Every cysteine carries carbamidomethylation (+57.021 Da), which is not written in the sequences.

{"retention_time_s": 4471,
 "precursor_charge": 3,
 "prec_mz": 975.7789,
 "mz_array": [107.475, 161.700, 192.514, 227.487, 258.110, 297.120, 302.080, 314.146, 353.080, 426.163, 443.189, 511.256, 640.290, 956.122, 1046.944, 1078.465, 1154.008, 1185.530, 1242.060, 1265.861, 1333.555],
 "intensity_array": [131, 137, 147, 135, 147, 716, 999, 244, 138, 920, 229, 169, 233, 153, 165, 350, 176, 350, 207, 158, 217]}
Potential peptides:
* QGQEITISTDYDLKGDENTICM(+15.99)SYK - low, 60%
Observed mass: 2924.315 Da
Identified fragments:
* 1333.555 = y11
* 1078.465 = y18++
* 1185.530 = y20++
* 1242.060 = y21++
* 314.146 = b3
* 443.189 = b4
* 297.120 = b3-NH3
* 426.163 = b4-NH3
* 640.290 = b6-NH3
* 258.110 = int(QE)

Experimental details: This sample is of Arabidopsis thaliana origin. Sample conditions: strain: Columbia-0; genotype: wild type. The protein sample was treated with trypsin for digestion. The instrument in this experiment was Q Exactive HF; ions were fragmented by HCD.